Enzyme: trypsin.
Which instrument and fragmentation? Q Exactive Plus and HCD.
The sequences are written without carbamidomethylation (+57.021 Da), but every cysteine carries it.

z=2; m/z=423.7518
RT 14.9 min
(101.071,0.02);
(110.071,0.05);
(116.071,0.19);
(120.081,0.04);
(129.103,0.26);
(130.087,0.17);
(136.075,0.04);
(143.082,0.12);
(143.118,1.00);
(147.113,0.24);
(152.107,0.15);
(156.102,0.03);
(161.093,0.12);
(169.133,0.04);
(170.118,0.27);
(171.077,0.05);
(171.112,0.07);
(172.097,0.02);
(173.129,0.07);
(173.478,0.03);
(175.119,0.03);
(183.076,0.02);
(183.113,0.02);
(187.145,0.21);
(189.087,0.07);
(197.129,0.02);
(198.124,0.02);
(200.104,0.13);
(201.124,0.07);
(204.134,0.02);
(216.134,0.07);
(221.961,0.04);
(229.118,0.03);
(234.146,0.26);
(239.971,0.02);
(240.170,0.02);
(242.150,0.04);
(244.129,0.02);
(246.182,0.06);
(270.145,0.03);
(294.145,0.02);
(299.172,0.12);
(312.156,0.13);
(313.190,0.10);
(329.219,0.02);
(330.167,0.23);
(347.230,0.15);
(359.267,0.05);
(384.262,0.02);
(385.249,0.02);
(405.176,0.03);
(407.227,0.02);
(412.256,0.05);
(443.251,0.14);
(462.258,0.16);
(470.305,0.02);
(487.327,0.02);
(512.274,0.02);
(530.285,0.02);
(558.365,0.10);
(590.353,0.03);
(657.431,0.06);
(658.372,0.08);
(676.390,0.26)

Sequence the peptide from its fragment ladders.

Neutral mass 845.489 Da (precursor m/z 423.7518, 2+).

y ladder from the C-terminus, baseline water + proton = 19.018:
y1 147.113: +128.095 = K
y2 234.146: +87.033 = S
y3 347.230: +113.084 = L/I
y4 462.258: +115.028 = D
y 676.390: +214.132 = a gap (could be L/I + T, in either order)
Between the last y ion and the whole peptide (MH+): 170.11 = a gap (could be A + V, or G + L/I, in either order)

b ions in order from the N-terminus, measured from a proton (1.007):
b2 171.112: +170.105 = a gap (could be A + V, or G + L/I, in either order)
b 385.249: +214.137 = a gap (could be L/I + T, in either order)

These steps get as far as [170.105 Da][214.137 Da]DLSK, leaving the gaps open. Read L as L or I.

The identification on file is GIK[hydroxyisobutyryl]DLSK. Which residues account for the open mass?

Gap 170.105 -> GI (170.106)
Gap 214.137 -> K[hydroxyisobutyryl] (214.132)
Peptide mass: 845.486 Da (calculated).

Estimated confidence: 0.90
Assignments: 129.103: y_1-H2O; 130.087: y_1-NH3; 143.118: a_2; 147.113: y_1; 171.112: b_2; 173.129: int(LS-CO); 183.113: int(LS-H2O); 201.124: int(LS); 216.134: y_2-H2O; 229.118: int(DL); 234.146: y_2; 329.219: y_3-H2O; 330.167: int(K[hydroxyisobutyryl]D); 347.230: y_3; 385.249: b_3; 443.251: int(IK[hydroxyisobutyryl]D); 462.258: y_4; 530.285: int(K[hydroxyisobutyryl]DLS); 658.372: y_5-H2O; 676.390: y_5